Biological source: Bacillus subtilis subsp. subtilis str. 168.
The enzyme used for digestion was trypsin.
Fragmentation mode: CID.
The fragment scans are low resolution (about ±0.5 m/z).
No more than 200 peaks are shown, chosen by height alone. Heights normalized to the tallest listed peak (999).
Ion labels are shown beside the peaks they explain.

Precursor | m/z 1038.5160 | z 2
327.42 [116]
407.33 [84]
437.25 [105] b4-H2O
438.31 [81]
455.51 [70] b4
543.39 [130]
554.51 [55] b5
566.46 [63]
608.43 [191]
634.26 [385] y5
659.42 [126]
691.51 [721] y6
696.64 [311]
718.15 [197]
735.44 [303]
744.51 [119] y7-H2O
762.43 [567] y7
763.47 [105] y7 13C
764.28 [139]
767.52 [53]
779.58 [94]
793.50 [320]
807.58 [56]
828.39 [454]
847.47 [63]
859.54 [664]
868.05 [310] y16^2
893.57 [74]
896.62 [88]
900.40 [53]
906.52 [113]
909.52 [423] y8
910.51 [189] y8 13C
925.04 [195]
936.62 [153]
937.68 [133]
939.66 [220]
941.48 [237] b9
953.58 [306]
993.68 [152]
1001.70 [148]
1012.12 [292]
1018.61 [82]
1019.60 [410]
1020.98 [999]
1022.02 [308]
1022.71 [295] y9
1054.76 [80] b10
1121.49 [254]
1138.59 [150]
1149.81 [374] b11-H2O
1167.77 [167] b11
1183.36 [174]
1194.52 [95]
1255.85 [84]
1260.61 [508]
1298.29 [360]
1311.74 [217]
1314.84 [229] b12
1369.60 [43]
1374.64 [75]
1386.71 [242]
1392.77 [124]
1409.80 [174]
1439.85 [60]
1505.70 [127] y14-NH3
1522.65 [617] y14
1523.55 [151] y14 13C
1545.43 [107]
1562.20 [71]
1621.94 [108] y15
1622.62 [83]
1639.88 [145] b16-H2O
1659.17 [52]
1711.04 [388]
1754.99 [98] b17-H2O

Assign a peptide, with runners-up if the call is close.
{"EVIIVNTDGLIM(+15.99)AGTNDER": "99%"}